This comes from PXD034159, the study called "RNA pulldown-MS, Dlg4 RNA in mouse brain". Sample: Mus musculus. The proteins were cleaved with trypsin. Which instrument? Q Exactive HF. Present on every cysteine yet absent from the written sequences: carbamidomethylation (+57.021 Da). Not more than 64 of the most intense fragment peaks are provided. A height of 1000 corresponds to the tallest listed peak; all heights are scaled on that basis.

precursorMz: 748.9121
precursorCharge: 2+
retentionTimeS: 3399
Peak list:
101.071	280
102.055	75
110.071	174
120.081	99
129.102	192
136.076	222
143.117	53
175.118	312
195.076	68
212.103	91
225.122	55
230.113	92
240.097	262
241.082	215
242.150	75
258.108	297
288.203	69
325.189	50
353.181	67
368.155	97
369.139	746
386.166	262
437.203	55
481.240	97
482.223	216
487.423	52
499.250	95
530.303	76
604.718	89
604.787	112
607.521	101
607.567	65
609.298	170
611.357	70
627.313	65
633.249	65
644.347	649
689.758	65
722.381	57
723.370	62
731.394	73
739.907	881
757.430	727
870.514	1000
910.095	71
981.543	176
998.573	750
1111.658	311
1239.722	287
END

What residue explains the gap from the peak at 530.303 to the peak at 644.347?
The separation is 114.044, consistent with asparagine (N) at residue mass 114.043.

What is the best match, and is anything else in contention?
QEQLQLINNQLR
Match probability: 99%

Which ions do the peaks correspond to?
* 101.071 = a1
* 102.055 = imm(E)
* 175.118 = y1
* 230.113 = a2
* 240.097 = b2-H2O
* 241.082 = b2-NH3
* 242.150 = int(QL)
* 258.108 = b2
* 288.203 = y2
* 368.155 = b3-H2O
* 369.139 = b3-NH3
* 386.166 = b3
* 481.240 = b4-H2O
* 482.223 = b4-NH3
* 499.250 = b4
* 530.303 = y4
* 609.298 = b5-H2O
* 627.313 = b5
* 644.347 = y5
* 722.381 = b6-H2O
* 723.370 = b6-NH3
* 739.907 = parent-H2O 2+
* 757.430 = y6
* 870.514 = y7
* 981.543 = y8-NH3
* 998.573 = y8
* 1111.658 = y9
* 1239.722 = y10